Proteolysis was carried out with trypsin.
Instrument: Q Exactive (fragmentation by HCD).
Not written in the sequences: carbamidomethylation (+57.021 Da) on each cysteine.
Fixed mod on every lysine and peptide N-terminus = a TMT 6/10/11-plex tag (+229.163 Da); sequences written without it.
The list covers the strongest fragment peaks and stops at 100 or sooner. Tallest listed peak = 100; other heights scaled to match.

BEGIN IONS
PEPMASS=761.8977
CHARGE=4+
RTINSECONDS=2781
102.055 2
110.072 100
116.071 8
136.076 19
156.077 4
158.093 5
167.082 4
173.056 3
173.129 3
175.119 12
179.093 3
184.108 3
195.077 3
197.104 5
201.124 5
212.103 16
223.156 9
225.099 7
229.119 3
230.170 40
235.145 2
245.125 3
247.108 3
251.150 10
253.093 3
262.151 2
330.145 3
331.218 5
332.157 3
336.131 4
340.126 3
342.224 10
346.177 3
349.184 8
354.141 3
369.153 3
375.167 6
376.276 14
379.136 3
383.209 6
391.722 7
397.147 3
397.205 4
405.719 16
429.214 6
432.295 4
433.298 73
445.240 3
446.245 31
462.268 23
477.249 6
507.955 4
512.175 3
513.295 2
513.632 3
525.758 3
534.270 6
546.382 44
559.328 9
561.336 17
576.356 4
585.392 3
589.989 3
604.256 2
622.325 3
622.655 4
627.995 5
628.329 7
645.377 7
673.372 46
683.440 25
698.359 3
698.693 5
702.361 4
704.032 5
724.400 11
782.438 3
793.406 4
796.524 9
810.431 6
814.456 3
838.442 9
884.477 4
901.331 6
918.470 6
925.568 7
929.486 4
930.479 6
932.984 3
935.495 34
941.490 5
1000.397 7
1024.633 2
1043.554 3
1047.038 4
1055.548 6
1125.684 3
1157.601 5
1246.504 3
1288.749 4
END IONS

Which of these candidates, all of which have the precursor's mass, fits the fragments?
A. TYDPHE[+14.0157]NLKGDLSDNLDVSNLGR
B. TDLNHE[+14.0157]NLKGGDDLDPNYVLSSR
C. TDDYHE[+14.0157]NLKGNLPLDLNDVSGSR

B fits best. Matched b and y ions by option: 4 for A, 23 for B and 4 for C.

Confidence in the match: 90%
Ions assigned: {"110.072": "Imm-H", "673.372": "b4", "230.170": "cleaved tag", "935.495": "y8", "446.245": "b2", "462.268": "y4", "136.076": "Imm-Y", "561.336": "y5", "212.103": "int. PN", "405.719": "b5^2", "175.119": "y1", "724.400": "y6", "559.328": "b3", "838.442": "y7", "349.184": "y3", "645.377": "a4", "628.329": "b13^3 M+1", "534.270": "b7^2", "1055.548": "b15^2", "375.167": "int. PNY", "477.249": "b6^2", "810.431": "b5", "918.470": "y8-17", "627.995": "b13^3", "331.218": "b1", "201.124": "int. LS", "158.093": "y1-17", "941.490": "b13^2", "704.032": "b15^3", "622.655": "y15^3 M+1", "397.205": "b5-17^2", "1047.038": "b15-17^2", "793.406": "b5-17", "622.325": "y15^3", "184.108": "int. PN-28", "585.392": "int. NLK", "229.119": "int. DL", "782.438": "a5", "245.125": "y2-17", "445.240": "y4-17", "932.984": "y15^2", "513.632": "b9^3 M+1", "173.056": "int. GD", "173.129": "int. LS-28", "332.157": "y3-17", "262.151": "y2", "513.295": "b9^3"}